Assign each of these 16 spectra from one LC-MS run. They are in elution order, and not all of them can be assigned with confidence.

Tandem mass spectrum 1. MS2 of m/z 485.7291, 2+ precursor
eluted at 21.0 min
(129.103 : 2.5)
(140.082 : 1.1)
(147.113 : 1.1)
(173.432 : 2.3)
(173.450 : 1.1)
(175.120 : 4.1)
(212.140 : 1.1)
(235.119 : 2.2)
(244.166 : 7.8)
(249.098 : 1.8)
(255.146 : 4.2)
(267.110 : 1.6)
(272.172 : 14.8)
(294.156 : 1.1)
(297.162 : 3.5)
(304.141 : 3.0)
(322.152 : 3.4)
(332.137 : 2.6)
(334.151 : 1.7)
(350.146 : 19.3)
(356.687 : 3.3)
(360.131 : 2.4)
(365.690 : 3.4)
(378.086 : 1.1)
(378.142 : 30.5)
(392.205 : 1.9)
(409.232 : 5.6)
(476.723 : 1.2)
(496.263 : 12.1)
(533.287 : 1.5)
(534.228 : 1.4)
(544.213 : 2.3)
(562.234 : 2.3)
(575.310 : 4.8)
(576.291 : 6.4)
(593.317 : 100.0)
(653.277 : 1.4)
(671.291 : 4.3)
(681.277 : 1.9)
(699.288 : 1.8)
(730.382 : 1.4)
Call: [Gln->pyro-Glu]-QEHPSHPR, probability 99%
Mods: cyclisation to pyroglutamate on the N-terminus; Molecular formula: C41H59N15O13; Calculated mass: 969.4417 Da; Source protein: X-linked retinitis pigmentosa GTPase regulator-interacting protein 1 (Rpgrip1, Q9EPQ2); Organism: Mus musculus; Precursor neutral mass: 969.444 Da; Residues whose order the peaks leave open: Q1-E2
Fragment assignments: 593.32: y(5); 378.14: b(3); 350.15: b(6)++; 272.17: y(2); 496.26: y(4); 576.29: y(5)-NH3; 409.23: y(3); 575.31: y(5)-H2O; 671.29: a(6); 255.15: y(2)-NH3; 175.12: y(1); 297.16: y(5)++; 322.15: internal HPS; 365.69: y(6)++; 356.69: y(6)-H2O++; 304.14: internal HPS-H2O; 360.13: b(3)-H2O; 544.21: b(5)-H2O; 235.12: internal HP; 681.28: b(6)-H2O; 392.21: y(3)-NH3; 699.29: b(6); 249.10: internal EH-H2O; 267.11: internal EH; 730.38: y(6); 476.72: precursor-H2O++

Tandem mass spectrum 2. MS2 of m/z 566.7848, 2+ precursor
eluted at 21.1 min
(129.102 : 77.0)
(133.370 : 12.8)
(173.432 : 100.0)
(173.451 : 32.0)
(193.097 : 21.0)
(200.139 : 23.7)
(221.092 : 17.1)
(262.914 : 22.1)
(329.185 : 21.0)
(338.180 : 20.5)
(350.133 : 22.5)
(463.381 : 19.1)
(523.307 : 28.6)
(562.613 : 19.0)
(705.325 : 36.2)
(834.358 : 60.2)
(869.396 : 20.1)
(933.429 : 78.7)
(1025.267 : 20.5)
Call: AKVEQDSEAR, probability 90%
Mods: none; Molecular formula: C45H77N15O19; Calculated mass: 1131.5520 Da; Source protein: Serine beta-lactamase-like protein LACTB, mitochondrial (Lactb, Q9EP89); Organism: Mus musculus; Precursor neutral mass: 1131.555 Da; Residues whose order the peaks leave open: A1-K2, Q5-R10
Fragment assignments: 933.43: y(8); 834.36: y(7); 705.33: y(6); 200.14: b(2); 869.40: b(8)-H2O

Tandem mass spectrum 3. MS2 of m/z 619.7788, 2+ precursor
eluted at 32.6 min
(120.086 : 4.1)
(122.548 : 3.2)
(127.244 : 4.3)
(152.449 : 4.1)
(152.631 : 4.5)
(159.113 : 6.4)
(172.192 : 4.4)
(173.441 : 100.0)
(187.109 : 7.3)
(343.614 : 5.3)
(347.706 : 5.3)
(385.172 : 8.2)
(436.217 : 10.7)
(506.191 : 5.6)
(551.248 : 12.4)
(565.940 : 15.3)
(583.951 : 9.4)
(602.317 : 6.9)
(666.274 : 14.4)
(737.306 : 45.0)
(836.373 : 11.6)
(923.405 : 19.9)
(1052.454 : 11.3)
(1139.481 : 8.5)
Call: VSESVADDSSSR, probability 99%
Mods: none; Molecular formula: C47H79N15O24; Calculated mass: 1237.5422 Da; Source protein: Lysine-specific demethylase 3B (Kdm3b, Q6ZPY7); Organism: Mus musculus; Precursor neutral mass: 1237.543 Da; Residues whose order the peaks leave open: S9-R12
Fragment assignments: 737.31: y(7); 923.41: y(9); 666.27: y(6); 551.25: y(5); 836.37: y(8); 1052.45: y(10); 436.22: y(4); 1139.48: y(11); 385.17: b(4)-H2O; 187.11: b(2); 159.11: a(2)

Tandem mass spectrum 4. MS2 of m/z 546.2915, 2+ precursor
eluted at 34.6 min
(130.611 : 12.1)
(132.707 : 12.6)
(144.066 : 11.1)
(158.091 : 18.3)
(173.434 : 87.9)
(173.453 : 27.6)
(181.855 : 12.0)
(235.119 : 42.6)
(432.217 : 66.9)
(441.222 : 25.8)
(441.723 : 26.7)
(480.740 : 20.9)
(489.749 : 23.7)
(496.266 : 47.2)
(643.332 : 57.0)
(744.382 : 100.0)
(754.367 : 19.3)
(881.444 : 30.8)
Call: IPHTFPHSR, probability 99%
Mods: none; Molecular formula: C50H74N16O12; Calculated mass: 1090.5672 Da; Source protein: Pericentriolar material 1 protein (Pcm1, Q9R0L6); Organism: Mus musculus; Precursor neutral mass: 1090.568 Da; Residues whose order the peaks leave open: P6-R9
Fragment assignments: 744.38: y(6); 432.22: y(7)-H2O++; 643.33: y(5); 496.27: y(4); 235.12: internal PH; 881.44: y(7); 441.72: y(7)++ isotope; 441.22: y(7)++; 489.75: y(8)++; 480.74: y(8)-H2O++; 158.09: y(1)-NH3

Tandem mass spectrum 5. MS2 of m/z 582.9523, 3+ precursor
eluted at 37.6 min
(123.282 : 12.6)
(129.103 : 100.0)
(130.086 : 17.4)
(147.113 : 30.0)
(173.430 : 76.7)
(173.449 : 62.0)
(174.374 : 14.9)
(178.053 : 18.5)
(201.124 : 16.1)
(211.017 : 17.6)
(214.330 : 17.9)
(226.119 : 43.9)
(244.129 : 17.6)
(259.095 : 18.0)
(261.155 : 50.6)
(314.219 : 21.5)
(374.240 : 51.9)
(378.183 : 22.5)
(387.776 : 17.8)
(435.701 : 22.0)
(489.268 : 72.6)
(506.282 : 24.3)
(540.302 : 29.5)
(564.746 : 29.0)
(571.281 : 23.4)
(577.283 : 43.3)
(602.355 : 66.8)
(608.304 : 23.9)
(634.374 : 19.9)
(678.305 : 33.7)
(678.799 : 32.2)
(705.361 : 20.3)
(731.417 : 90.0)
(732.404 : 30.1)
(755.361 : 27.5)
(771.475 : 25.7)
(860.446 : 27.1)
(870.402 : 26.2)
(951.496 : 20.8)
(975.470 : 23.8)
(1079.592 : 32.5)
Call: QKKEEEDEELDLNK, probability 99%
Mods: none; Molecular formula: C72H119N19O31; Calculated mass: 1745.8319 Da; Source protein: Wings apart-like protein homolog (Wapl, Q65Z40); Organism: Mus musculus; Precursor neutral mass: 1745.835 Da; Residues whose order the peaks leave open: Q1-E6
Fragment assignments: 129.10: y(1)-H2O; 489.27: y(4); 602.36: y(5); 374.24: y(3); 261.16: y(2); 577.28: precursor-NH3+++; 678.31: b(11)-H2O++; 678.80: b(11)-NH3++; 147.11: y(1); 564.75: b(9)-NH3++; 755.36: b(6)-NH3; 860.45: y(7); 975.47: y(8); 378.18: b(6)-NH3++; 435.70: b(7)-NH3++; 259.10: internal EE; 244.13: y(2)-NH3; 130.09: y(1)-NH3

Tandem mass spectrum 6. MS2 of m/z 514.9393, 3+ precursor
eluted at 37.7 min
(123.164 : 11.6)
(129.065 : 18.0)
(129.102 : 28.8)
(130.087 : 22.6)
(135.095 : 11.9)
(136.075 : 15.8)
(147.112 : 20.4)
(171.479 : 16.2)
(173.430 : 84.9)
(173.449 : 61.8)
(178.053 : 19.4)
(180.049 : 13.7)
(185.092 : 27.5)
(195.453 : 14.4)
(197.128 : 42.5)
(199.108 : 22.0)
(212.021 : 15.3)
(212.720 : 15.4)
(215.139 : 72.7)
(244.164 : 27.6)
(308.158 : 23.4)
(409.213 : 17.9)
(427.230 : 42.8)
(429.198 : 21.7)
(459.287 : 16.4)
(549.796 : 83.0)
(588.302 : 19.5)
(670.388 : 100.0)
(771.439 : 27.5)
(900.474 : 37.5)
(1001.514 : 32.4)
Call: EITTPTETPNSKPK, probability 99%
Mods: none; Molecular formula: C66H111N17O25; Calculated mass: 1541.7937 Da; Source protein: Calcium-binding and spermatid-specific protein 1 (Cabs1, Q8C633); Organism: Mus musculus; Precursor neutral mass: 1541.796 Da; Residues whose order the peaks leave open: E1-T4, P9-N10, S11-K12
Fragment assignments: 670.39: y(6); 549.80: y(10)++; 215.14: a(2); 427.23: internal PNSK; 900.47: y(8); 1001.51: y(9); 129.10: y(1)-H2O; 244.16: y(2); 771.44: y(7); 130.09: y(1)-NH3; 199.11: internal TP; 429.20: internal TPTE; 147.11: y(1); 459.29: y(4)

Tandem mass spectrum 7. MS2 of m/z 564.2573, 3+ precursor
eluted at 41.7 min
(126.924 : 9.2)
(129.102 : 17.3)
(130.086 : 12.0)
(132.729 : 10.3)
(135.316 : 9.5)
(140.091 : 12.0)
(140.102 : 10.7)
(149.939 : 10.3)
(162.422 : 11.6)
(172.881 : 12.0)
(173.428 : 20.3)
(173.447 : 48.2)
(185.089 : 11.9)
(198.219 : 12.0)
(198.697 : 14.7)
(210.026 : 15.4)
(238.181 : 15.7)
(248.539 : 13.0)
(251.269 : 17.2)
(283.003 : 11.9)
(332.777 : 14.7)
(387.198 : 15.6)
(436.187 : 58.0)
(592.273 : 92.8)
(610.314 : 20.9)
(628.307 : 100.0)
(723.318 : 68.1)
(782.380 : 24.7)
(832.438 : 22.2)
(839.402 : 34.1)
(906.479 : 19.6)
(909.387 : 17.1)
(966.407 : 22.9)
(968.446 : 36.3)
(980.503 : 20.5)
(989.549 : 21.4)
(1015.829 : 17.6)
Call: TERPSGPGGEMGVC[Carbamidomethyl]EK, probability 99%
Mods: carbamidomethylation on C14; Molecular formula: C67H111N21O26S2; Calculated mass: 1689.7451 Da; Source protein: Zinc finger protein RFP (Trim27, Q62158); Organism: Mus musculus; Precursor neutral mass: 1689.750 Da; Residues whose order the peaks leave open: T1-R3, P4-G6, G12-V13, C14-K16
Fragment assignments: 628.31: b(6); 592.27: y(5); 723.32: y(6); 436.19: y(3); 968.45: b(10); 839.40: b(9); 782.38: b(8); 966.41: y(9); 129.10: y(1)-H2O; 909.39: y(8); 387.20: b(3); 130.09: y(1)-NH3

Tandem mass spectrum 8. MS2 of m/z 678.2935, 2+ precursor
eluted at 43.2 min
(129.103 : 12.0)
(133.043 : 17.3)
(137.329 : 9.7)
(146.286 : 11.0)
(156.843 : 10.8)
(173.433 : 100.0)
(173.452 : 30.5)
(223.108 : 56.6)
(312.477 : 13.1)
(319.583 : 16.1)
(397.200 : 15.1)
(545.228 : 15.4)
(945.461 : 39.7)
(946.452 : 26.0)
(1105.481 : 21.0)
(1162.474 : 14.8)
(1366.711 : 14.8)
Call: SYC[Carbamidomethyl]SSSTSVSYK, probability 90%
Mods: carbamidomethylation on C3; Molecular formula: C56H86N14O23S; Calculated mass: 1354.5711 Da; Source protein: Coiled-coil domain-containing protein 136 (Ccdc136, Q3TVA9); Organism: Mus musculus; Precursor neutral mass: 1354.572 Da; Residues whose order the peaks leave open: S1-Y2, S4-V9, S10-K12
Fragment assignments: 223.11: a(2); 945.46: y(9); 1105.48: y(10); 133.04: immonium C(cam); 397.20: y(3); 129.10: y(1)-H2O

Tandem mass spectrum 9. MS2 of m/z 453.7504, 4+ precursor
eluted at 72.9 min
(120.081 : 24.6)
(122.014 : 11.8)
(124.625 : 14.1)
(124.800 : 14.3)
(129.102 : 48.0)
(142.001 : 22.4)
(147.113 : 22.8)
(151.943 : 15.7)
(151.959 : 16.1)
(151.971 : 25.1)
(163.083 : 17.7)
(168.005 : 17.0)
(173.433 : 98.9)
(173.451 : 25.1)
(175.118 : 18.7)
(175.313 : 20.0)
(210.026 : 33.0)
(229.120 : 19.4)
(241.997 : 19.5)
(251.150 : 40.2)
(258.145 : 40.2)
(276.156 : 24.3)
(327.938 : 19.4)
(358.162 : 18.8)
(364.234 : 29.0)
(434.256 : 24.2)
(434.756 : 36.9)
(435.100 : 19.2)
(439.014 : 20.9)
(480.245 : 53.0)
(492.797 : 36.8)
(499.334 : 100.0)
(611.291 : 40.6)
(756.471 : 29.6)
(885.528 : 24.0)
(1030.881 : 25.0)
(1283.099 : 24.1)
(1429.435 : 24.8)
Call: EDLEVELVEEKPVKR, probability 90%
Mods: none; Molecular formula: C79H134N20O28; Calculated mass: 1810.9676 Da; Source protein: F-actin-uncapping protein LRRC16A (Carmil1, Q6EDY6); Organism: Mus musculus; Precursor neutral mass: 1810.972 Da; Residues whose order the peaks leave open: E1-L3, E4-L7, E10-K11, P12-K14
Fragment assignments: 499.33: y(4); 434.76: y(7)-NH3++; 492.80: y(8)++; 756.47: y(6); 434.26: y(7)-H2O++; 885.53: y(7); 358.16: b(3); 175.12: y(1)

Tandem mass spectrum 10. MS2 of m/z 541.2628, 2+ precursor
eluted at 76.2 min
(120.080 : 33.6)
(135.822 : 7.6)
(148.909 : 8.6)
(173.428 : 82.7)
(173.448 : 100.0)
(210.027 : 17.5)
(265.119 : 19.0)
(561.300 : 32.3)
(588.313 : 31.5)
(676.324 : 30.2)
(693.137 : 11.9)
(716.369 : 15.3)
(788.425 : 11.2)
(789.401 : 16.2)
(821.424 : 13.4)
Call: EYLDGLESR, probability 90%
Mods: none; Molecular formula: C46H72N12O18; Calculated mass: 1080.5088 Da; Source protein: Cyclic AMP-responsive element-binding protein 3-like protein 4 (Creb3l4, Q9D2A5); Organism: Mus musculus; Precursor neutral mass: 1080.511 Da; Residues whose order the peaks leave open: E1-Y2, G5-R9
Fragment assignments: 561.30: y(5); 676.32: y(6); 265.12: a(2); 789.40: y(7)

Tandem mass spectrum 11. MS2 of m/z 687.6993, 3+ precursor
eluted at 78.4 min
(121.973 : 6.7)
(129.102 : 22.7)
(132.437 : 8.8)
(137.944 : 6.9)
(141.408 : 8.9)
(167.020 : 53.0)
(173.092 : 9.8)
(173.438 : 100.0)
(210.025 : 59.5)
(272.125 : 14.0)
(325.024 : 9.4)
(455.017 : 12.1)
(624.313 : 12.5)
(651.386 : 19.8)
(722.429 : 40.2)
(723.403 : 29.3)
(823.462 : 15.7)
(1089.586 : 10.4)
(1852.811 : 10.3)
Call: EAALKPMPATNNTATLYVR, probability 60% or other, probability 40%
Precursor neutral mass: 2060.076 Da
Fragment assignments: 722.43: y(6); 651.39: y(5); 823.46: y(7); 272.13: b(3); 173.09: a(2)

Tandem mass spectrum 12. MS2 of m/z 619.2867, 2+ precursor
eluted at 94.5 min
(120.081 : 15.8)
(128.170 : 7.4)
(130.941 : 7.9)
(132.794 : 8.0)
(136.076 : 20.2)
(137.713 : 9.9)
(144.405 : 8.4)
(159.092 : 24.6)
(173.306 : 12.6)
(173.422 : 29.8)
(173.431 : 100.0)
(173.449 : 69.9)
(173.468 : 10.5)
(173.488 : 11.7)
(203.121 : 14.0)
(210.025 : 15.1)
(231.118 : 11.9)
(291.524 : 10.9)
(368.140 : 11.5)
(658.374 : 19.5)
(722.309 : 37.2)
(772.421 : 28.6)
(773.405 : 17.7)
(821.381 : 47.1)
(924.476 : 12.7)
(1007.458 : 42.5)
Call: VMWVC[Carbamidomethyl]NLC[Carbamidomethyl]R, probability 90%
Mods: carbamidomethylation on C5 and carbamidomethylation on C8; Molecular formula: C52H84N16O13S3; Calculated mass: 1236.5566 Da; Precursor neutral mass: 1236.559 Da; Residues whose order the peaks leave open: V1-M2, C5-R9
Fragment assignments: 821.38: y(6); 1007.46: y(7); 722.31: y(5); 159.09: immonium W; 203.12: a(2); 231.12: b(2)

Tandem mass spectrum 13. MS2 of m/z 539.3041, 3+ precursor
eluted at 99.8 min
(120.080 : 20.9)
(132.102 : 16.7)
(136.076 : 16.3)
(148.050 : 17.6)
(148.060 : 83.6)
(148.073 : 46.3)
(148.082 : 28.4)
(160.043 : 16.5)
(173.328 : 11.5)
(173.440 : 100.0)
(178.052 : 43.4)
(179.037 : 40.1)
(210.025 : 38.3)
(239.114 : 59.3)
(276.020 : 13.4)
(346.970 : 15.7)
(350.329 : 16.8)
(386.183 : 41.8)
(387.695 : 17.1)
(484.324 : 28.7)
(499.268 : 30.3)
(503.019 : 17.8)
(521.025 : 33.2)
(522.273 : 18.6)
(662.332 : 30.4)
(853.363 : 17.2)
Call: THFLYILRPSQQL, probability 90%
Mods: none; Molecular formula: C76H118N20O19; Calculated mass: 1614.8882 Da; Source protein: Dickkopf-like protein 1 (Dkkl1, Q9QZL9); Organism: Mus musculus; Precursor neutral mass: 1614.890 Da; Residues whose order the peaks leave open: T1-H2, I6-Q12
Fragment assignments: 239.11: b(2); 386.18: b(3); 662.33: b(5); 499.27: b(4); 120.08: immonium F; 132.10: y(1); 136.08: immonium Y

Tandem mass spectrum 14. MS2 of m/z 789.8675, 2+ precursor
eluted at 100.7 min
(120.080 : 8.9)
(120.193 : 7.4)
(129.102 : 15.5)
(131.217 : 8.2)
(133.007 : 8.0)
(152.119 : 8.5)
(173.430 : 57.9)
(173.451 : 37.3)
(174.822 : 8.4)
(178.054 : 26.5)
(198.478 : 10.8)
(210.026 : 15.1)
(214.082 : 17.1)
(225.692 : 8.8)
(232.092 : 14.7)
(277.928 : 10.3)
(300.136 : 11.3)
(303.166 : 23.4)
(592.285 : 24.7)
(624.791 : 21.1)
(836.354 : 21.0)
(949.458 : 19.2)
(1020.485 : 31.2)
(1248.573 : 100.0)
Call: SSGVPMALEDIGSC[Carbamidomethyl]R, probability 90%
Mods: carbamidomethylation on C14; Molecular formula: C63H107N19O24S2; Calculated mass: 1577.7178 Da; Source protein: WD repeat-containing protein 90 (Wdr90, Q6ZPG2); Organism: Mus musculus; Precursor neutral mass: 1577.720 Da; Residues whose order the peaks leave open: S1-G3, P5-M6, E9-D10, I11-R15
Fragment assignments: 1248.57: y(11); 1020.49: y(9); 592.29: y(5); 624.79: y(11)++; 836.35: y(7); 949.46: y(8); 214.08: b(3)-H2O; 232.09: b(3); 300.14: internal PMA

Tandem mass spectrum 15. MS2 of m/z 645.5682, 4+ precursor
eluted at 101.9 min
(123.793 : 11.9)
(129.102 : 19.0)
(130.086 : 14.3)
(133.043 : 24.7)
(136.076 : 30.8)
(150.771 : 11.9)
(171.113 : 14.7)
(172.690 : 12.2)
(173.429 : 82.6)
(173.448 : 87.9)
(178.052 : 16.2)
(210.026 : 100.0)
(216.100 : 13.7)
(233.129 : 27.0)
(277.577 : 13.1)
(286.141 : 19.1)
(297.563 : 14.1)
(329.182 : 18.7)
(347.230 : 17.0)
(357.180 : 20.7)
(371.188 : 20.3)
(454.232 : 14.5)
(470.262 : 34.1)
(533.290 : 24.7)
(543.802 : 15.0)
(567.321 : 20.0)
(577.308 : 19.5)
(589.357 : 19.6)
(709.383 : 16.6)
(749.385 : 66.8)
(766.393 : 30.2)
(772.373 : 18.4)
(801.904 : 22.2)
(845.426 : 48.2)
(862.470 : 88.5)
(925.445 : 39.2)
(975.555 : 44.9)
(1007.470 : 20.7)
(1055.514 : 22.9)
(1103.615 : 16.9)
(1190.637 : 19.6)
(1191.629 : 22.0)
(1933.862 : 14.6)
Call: VADAIPYC[Carbamidomethyl]SADWALLREDEKEK, probability 90%
Mods: carbamidomethylation on C8; Molecular formula: C113H175N29O38S; Calculated mass: 2578.2374 Da; Source protein: Protein maelstrom homolog (Mael, Q8BVN9); Organism: Mus musculus; Precursor neutral mass: 2578.244 Da; Residues whose order the peaks leave open: V1-A2, D11-D18, E19-K22
Fragment assignments: 845.43: y(14)++; 925.45: y(15)++; 470.26: b(5); 136.08: immonium Y; 766.39: y(12)++; 133.04: immonium C(cam); 533.29: y(4); 1055.51: y(17)++; 801.90: y(13)++; 357.18: b(4); 567.32: b(6); 286.14: b(3); 129.10: y(1)-H2O; 329.18: a(4); 171.11: b(2); 130.09: y(1)-NH3
Another precursor seems to contribute: VSQLLC[Carbamidomethyl]LESIK (2+), giving 347.23: y(3); 589.36: y(5); 749.39: y(6); 862.47: y(7); 975.56: y(8); 1103.62: y(9)

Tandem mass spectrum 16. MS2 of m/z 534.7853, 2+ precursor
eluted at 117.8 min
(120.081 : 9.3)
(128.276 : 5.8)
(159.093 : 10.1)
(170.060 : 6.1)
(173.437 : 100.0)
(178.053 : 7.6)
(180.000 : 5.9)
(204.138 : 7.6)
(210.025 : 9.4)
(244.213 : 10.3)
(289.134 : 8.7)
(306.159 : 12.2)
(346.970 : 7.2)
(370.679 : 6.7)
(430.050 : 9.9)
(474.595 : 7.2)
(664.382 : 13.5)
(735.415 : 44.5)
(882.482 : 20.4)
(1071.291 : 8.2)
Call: WFAGAFTLR, probability 90%
Mods: none; Molecular formula: C53H73N13O11; Calculated mass: 1067.5553 Da; Source protein: Gamma-tubulin complex component 2 (Tubgcp2, Q921G8); Organism: Mus musculus; Precursor neutral mass: 1067.556 Da; Residues whose order the peaks leave open: G4-R9
Fragment assignments: 735.42: y(7); 882.48: y(8); 664.38: y(6); 306.16: a(2); 159.09: immonium W; 120.08: immonium F

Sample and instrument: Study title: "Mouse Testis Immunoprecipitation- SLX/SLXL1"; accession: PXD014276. The sample was obtained from Mus musculus. Immunoprecipitation of SLX/SLXL1 from mouse testis lysate followed by mass spectrometry. Testes from wild type, Slx knockout, Slxl1 knockout and double knockout males were compared to identify interacting proteins. Recorded for this sample: material: testis lysate; treatment: SLX/SLXL1 antibody immunoprecipitation. Proteolysis was carried out with trypsin. Dissociation method: HCD.